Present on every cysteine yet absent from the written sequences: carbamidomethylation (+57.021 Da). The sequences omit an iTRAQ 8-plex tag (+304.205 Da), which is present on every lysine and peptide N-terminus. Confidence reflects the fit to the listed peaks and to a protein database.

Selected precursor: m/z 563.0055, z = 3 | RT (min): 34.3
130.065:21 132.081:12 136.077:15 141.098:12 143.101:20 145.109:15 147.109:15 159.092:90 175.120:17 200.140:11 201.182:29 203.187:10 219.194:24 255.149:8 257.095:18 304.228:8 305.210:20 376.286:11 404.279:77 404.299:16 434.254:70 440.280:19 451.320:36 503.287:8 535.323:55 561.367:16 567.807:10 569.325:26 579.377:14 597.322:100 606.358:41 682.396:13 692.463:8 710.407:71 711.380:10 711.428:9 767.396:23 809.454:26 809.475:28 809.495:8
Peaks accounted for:
451.320	y1 +K
579.377	y2 +Q
692.463	y3 +L
434.254	b1 +E
597.322	b2 +Y
710.407	b3 +L
809.475	b4 +V
561.367	y2-18
569.325	a2
136.077	immonium Y
159.092	immonium W
Top candidate: EYLVWLQK, probability 99%
Modified residues: only the fixed ones; Formula: C67[13C]14H127N17[15N]2O19; Monoisotopic mass: 1685.9966 Da; Cleavages seen: 7 of 7; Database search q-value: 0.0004; Measured neutral mass: 1685.995 Da; Order taken from the database: none

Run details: The sample was sourced from Arachis hypogaea. Experimental condition: run type: fraction series; material: shell; extract: high-pH reversed-phase peptide fraction; itraq channels: mixed treatment conditions. Enzyme: trypsin. Instrument used: TripleTOF 5600.